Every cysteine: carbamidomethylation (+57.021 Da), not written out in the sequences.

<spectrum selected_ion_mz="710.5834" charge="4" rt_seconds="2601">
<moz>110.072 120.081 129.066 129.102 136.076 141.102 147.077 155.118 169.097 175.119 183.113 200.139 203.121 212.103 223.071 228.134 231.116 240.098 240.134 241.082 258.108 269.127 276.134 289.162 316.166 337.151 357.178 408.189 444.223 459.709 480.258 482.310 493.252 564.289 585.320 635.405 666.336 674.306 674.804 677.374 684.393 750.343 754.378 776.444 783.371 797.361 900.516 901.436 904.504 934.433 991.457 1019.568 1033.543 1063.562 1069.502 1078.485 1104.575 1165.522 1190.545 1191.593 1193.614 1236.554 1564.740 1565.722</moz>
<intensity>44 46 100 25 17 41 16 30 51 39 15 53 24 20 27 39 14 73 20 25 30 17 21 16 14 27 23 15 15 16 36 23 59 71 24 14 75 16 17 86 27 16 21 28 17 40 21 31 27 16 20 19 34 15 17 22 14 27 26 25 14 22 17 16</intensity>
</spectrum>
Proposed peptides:
1. EQPAFQYSSHVSLQASSGHMWGTFR via the M+1 peak - highly likely
Explained intensity: 34%
Backbone bonds with an ion: 11 of 24
Protein match: Polymerase delta-interacting protein 2 (POLDIP2, Q9Y2S7)
Species: Homo sapiens
Residues whose order the peaks leave open: E1-Q2, P3-Q6, Y7-V11, S12-Q14, H19-M20, G22-F24
Fragment annotation: 110.072 is imm. H, 120.081 is imm. F, 136.076 is imm. Y, 175.119 is y1, 240.098 is b2-H2O, 241.082 is b2-NH3, 258.108 is b2, 316.166 is internal PAF, 337.151 is b3-H2O, 408.189 is b4-H2O, 444.223 is internal QPAF, 480.258 is y4, 666.336 is y5, 674.306 is y12-NH3++, 674.804 is y12-NH3++ 13C, 934.433 is y7, 991.457 is y8, 1069.502 is y19++, 1078.485 is y9, 1165.522 is y10, 1236.554 is y11, 1564.740 is y14

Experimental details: The origin of the sample is Homo sapiens. Proteolysis: trypsin. Note that fragmentation was by HCD.